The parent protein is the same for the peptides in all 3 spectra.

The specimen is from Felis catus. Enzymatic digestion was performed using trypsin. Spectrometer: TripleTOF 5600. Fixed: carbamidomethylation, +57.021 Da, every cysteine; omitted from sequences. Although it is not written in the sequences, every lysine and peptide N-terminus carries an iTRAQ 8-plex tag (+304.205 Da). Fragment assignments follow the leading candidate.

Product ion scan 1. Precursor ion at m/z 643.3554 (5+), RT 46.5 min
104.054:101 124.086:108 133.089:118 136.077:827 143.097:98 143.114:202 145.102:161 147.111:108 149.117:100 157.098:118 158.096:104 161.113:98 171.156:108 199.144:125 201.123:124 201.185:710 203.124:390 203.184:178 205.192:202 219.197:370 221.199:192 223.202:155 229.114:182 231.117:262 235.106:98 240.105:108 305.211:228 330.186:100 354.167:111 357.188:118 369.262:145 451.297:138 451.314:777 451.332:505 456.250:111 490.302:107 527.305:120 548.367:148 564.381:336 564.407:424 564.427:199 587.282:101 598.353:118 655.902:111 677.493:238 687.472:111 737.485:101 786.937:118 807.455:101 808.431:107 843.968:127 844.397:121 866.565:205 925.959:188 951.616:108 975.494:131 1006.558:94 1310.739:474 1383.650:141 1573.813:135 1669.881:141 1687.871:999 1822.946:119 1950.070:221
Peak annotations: {"1687.871": "b9", "136.077": "imm(Y)", "451.314": "y1", "1310.739": "b6", "564.407": "y2", "677.493": "y3", "866.565": "b2", "925.959": "b10²⁺", "369.262": "b1²⁺", "1669.881": "b9-H2O", "975.494": "b11²⁺", "598.353": "b5²⁺", "786.937": "b8²⁺", "456.250": "int(VVEQ)", "104.054": "imm(M)", "330.186": "int(VMV)"}
Peptide: KELSEDFDDYVMVVEQIIK [99%]

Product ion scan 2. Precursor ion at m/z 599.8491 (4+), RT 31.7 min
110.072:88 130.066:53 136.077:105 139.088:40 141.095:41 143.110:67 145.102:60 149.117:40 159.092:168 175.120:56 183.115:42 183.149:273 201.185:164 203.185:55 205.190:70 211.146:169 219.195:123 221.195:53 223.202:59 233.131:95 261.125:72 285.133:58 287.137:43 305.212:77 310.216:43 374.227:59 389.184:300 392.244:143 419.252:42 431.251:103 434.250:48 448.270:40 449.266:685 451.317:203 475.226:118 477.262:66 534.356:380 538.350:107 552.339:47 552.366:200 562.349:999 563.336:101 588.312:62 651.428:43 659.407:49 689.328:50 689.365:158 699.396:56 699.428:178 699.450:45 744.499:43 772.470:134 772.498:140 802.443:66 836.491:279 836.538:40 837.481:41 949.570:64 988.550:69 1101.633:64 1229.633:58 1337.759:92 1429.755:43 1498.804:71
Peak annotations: {"562.349": "b3", "449.266": "b2", "534.356": "a3", "389.184": "int(PYQ)", "836.491": "y4", "183.149": "int(IP-CO)", "451.317": "y1", "552.366": "y2", "699.428": "y3", "211.146": "int(IP)", "392.244": "b1", "136.077": "imm(Y)", "431.251": "b2-H2O", "1337.759": "y8", "110.072": "imm(H)", "305.212": "whole tag", "261.125": "int(PY)", "949.570": "y5", "285.133": "int(HF)", "659.407": "b4"}
Peptide: SGIPIVTSPYQIHFTK [99%]

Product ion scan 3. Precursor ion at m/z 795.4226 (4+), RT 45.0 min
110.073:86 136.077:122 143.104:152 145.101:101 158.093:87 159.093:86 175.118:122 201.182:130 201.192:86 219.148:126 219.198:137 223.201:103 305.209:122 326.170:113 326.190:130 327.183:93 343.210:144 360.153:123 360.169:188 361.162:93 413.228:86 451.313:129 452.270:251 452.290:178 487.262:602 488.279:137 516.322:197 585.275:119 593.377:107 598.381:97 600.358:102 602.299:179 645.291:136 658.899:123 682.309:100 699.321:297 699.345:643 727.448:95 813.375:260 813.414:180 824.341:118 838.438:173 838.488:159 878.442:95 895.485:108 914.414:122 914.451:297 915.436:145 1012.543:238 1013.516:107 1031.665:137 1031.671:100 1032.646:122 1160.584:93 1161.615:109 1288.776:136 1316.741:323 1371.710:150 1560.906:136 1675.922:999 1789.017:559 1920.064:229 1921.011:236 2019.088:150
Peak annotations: {"1675.922": "b9", "699.345": "y7", "487.262": "y5", "1789.017": "b10", "1316.741": "b6", "914.451": "y9", "813.375": "y8", "1920.064": "b11", "516.322": "b3²⁺", "602.299": "y6", "452.290": "b1", "2019.088": "b12", "343.210": "y3", "1031.665": "b3", "1288.776": "a6", "1560.906": "b8", "326.190": "y3-NH3", "658.899": "b6²⁺", "175.118": "y1", "585.275": "y6-NH3", "593.377": "b5²⁺", "1013.516": "y10", "682.309": "y7-NH3", "1160.584": "y11", "158.093": "y1-NH3"}
Peptide: FFKPGMPFDLMVFVTNPDGSPAR [99%]

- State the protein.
  Complement C3 (C3, A0ABI8ASK7).